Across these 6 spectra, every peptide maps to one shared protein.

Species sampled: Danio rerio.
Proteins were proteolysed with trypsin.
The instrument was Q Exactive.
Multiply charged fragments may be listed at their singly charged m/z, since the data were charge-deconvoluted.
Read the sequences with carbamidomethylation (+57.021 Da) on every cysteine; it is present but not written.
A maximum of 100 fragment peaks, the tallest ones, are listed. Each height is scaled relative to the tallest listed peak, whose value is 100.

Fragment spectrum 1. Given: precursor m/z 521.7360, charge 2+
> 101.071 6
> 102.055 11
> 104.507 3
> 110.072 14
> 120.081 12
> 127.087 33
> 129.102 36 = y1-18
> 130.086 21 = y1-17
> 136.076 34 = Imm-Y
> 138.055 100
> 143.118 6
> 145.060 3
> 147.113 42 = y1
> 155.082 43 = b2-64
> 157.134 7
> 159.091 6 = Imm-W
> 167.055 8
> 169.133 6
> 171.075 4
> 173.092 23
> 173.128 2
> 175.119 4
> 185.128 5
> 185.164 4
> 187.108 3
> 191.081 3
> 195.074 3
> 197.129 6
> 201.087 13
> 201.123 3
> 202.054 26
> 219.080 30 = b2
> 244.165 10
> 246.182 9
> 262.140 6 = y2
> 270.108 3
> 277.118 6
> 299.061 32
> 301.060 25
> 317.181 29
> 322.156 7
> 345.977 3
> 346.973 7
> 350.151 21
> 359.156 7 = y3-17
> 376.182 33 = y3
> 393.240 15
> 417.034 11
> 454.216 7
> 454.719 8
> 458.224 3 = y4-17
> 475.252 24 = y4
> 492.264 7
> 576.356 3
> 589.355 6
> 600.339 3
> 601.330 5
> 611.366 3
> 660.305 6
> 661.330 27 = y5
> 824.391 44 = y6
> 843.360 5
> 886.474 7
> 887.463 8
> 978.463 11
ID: AM[+15.9949]YWVNDK (0.99)

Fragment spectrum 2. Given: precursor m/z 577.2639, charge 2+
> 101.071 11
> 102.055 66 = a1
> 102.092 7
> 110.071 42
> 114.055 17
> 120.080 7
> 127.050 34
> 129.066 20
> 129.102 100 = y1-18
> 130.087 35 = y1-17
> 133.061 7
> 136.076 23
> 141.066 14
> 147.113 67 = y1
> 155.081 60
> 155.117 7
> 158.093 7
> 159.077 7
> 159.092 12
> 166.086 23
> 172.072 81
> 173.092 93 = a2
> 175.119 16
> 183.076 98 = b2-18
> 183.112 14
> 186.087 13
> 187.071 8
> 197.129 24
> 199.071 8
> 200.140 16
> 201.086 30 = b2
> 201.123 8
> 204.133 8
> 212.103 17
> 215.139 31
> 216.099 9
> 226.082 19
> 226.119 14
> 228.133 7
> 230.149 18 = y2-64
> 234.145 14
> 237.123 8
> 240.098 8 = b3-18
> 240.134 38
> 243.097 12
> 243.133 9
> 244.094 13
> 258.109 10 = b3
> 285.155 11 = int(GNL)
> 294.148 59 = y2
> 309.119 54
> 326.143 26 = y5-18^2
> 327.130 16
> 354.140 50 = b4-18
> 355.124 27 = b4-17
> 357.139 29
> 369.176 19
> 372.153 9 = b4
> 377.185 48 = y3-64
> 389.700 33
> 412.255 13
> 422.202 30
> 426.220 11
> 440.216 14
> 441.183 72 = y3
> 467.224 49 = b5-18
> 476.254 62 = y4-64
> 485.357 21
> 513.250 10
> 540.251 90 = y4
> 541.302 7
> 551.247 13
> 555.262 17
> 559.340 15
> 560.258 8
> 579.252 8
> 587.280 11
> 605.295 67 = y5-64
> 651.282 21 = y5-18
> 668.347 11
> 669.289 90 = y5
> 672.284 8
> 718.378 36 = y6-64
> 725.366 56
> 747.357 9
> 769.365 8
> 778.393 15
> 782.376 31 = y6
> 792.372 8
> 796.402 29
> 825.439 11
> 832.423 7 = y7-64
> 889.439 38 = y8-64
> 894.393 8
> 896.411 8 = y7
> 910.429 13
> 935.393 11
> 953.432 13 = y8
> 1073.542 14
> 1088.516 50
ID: EAGNLEVM[+15.9949]M[+15.9949]K (0.99)

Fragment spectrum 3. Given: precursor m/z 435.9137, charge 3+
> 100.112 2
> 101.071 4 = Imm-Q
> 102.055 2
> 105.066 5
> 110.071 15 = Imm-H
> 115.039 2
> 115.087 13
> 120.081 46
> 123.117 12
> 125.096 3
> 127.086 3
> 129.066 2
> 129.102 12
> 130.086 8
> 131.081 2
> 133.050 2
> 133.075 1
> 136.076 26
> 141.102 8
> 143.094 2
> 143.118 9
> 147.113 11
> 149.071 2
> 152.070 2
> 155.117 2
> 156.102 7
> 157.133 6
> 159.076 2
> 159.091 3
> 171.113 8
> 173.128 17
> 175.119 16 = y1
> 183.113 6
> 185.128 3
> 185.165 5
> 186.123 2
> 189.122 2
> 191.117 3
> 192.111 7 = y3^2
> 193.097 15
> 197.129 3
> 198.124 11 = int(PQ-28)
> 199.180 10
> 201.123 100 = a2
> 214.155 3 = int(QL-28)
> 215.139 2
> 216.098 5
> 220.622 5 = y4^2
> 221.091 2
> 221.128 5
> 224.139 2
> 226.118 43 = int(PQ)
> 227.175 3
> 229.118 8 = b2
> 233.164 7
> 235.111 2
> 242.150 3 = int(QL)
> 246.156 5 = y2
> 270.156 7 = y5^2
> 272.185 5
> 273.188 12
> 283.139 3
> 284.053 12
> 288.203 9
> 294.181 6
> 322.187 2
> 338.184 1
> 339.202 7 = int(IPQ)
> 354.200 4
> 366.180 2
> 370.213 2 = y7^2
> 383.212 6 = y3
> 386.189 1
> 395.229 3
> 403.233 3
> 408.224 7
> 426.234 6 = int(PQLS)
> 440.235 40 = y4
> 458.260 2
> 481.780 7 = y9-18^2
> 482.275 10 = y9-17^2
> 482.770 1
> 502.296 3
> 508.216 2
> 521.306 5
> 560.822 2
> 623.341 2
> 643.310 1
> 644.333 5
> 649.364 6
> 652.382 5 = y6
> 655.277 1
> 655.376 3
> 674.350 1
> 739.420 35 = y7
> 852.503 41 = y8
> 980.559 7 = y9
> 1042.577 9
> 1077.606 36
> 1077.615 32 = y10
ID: DIPQLSIVGHAR (0.99)

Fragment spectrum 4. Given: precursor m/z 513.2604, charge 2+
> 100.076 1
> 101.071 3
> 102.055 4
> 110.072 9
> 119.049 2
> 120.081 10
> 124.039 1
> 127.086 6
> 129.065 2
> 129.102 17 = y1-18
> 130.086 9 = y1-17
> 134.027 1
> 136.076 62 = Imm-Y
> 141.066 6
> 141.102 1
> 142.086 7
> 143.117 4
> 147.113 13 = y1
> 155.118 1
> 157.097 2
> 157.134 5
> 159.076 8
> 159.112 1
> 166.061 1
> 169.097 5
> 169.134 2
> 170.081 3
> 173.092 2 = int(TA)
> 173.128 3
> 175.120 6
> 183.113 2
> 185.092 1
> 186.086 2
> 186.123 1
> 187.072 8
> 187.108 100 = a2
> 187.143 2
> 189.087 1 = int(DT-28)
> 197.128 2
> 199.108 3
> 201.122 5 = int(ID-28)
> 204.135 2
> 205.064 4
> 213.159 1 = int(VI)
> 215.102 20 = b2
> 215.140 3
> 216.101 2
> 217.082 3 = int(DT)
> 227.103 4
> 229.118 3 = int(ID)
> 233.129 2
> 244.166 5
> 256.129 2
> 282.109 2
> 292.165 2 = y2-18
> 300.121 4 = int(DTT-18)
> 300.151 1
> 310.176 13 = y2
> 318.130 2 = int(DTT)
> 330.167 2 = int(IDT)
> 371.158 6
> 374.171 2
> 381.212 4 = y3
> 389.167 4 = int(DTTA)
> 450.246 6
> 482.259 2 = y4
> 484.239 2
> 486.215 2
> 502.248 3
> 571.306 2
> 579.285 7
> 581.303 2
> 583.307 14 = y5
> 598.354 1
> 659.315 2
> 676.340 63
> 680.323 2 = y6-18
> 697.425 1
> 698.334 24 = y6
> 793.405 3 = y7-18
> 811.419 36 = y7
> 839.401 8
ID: DVIDTTAYK (0.99)

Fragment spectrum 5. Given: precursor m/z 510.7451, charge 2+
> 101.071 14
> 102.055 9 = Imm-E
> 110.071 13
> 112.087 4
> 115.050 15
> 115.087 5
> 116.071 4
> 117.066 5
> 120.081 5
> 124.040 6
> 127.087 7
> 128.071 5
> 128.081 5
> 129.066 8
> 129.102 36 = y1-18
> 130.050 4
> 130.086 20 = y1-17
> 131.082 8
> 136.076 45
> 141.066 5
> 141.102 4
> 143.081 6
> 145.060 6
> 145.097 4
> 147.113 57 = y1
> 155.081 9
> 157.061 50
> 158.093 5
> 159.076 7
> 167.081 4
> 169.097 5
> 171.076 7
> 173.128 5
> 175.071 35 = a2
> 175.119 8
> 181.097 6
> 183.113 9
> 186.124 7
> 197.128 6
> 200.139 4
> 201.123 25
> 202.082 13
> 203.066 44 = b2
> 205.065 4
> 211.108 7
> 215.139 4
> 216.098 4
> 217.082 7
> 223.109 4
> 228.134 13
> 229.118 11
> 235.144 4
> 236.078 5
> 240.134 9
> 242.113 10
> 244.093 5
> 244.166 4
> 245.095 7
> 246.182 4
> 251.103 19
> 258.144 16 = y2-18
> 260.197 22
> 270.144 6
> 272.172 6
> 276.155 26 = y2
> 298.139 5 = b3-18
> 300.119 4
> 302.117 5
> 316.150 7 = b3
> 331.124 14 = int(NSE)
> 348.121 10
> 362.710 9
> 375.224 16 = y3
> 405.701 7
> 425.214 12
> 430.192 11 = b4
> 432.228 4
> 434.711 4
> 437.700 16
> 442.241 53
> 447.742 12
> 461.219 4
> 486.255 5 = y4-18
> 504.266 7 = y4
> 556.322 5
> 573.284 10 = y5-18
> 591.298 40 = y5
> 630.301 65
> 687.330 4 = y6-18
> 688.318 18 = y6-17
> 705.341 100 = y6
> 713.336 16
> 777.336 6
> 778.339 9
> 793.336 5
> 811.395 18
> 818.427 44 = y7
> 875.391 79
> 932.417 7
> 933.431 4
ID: SDINSEVEK (0.99)

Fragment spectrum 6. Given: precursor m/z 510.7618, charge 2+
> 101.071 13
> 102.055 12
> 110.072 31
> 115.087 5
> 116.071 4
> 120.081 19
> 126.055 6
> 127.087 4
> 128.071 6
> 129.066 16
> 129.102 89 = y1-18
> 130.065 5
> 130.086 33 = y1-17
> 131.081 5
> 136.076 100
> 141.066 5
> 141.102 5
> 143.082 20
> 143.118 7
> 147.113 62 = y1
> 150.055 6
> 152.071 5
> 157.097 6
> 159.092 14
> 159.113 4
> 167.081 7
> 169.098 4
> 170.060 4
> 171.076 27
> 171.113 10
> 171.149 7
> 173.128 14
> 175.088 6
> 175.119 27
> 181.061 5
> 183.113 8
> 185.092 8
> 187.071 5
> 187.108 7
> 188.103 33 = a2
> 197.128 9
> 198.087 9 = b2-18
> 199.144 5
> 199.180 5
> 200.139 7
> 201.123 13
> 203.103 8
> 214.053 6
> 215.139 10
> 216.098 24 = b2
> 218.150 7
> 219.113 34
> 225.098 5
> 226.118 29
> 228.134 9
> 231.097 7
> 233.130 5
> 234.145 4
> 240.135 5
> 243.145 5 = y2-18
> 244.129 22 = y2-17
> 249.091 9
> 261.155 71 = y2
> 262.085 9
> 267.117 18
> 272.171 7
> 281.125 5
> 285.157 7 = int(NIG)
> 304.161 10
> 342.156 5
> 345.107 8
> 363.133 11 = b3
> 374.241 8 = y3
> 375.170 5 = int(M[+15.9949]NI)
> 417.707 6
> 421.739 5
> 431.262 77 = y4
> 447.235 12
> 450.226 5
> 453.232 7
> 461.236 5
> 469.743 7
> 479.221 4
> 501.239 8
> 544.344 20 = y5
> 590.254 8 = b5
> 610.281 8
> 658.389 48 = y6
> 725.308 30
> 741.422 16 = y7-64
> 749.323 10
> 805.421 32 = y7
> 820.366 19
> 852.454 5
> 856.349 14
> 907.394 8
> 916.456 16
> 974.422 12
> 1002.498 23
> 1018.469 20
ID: NTM[+15.9949]NIGINK (0.99)

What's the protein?
Apolipoprotein B-100 (apoba, A0A8N7T7N7).